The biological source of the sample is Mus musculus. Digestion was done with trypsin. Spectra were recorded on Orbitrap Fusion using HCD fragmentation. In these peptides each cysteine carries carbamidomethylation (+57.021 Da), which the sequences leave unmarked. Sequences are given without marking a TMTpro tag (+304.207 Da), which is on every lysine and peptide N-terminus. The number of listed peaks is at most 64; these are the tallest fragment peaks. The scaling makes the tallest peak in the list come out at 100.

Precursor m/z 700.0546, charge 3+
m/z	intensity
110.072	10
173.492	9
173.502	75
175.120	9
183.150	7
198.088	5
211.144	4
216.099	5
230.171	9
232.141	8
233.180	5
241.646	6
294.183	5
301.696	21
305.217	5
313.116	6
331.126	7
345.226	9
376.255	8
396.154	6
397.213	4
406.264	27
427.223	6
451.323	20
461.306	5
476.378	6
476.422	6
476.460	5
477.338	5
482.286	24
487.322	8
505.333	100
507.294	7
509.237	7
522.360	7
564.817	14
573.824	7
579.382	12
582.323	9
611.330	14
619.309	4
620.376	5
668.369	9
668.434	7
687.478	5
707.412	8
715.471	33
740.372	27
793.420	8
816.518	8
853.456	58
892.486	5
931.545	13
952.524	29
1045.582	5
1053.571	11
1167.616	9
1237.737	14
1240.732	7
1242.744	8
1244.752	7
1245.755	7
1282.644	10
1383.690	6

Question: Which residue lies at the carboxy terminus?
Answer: Arginine (R).

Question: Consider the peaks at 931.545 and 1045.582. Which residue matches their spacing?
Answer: Taking the difference yields 114.037, in agreement with asparagine (N), residue mass 114.043.

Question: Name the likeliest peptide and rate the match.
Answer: TVPLTDNTVIEEHLGR [99%]

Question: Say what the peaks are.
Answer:
y1: 175.120
y2: 232.141
y3: 345.226
y4: 482.286
y4(2+): 241.646
y5: 611.330
y6: 740.372
y7: 853.456
y8: 952.524
y9: 1053.571
y10: 1167.616
y11: 1282.644
y12: 1383.690
b1: 406.264
b2: 505.333
b4: 715.471
b5: 816.518
b6: 931.545
b7: 1045.582
b2-18: 487.322
a2: 477.338
a4: 687.478
internal-PL-28: 183.150
internal-NT-18: 198.088
internal-PL: 211.144
internal-NT: 216.099
internal-TDN-18: 313.116
internal-TDN: 331.126
internal-EEH: 396.154
internal-PLTD: 427.223
internal-IEEH: 509.237
imm(H): 110.072
tag ion: 305.217

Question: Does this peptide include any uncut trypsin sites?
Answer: No.